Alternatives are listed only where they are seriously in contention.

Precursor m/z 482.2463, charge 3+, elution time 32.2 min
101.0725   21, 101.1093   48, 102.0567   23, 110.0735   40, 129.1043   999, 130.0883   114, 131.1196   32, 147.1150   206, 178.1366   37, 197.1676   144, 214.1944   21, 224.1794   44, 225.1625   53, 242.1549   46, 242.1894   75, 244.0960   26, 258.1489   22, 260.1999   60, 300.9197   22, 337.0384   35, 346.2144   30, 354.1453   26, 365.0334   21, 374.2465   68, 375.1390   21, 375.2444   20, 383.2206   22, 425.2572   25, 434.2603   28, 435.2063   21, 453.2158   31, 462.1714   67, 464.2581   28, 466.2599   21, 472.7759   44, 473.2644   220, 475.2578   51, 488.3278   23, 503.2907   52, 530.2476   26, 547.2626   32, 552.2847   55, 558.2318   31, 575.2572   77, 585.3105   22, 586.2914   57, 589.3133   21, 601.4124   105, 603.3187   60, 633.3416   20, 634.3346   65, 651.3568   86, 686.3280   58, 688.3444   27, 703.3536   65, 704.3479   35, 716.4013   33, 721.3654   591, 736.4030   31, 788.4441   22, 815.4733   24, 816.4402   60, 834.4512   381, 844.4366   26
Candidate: LQM[Oxidation]INAEVM[Oxidation]AHR
Conf.: 50%
Also possible: something else, probability 50%
Peak identities:
383.2206,y3
530.2476,y4
101.0725,imm Q
110.0735,imm H

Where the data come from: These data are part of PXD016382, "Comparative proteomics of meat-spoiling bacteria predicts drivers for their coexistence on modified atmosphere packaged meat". Enzyme: trypsin. Fragmentation by HCD; spectra measured on Q Exactive HF-X.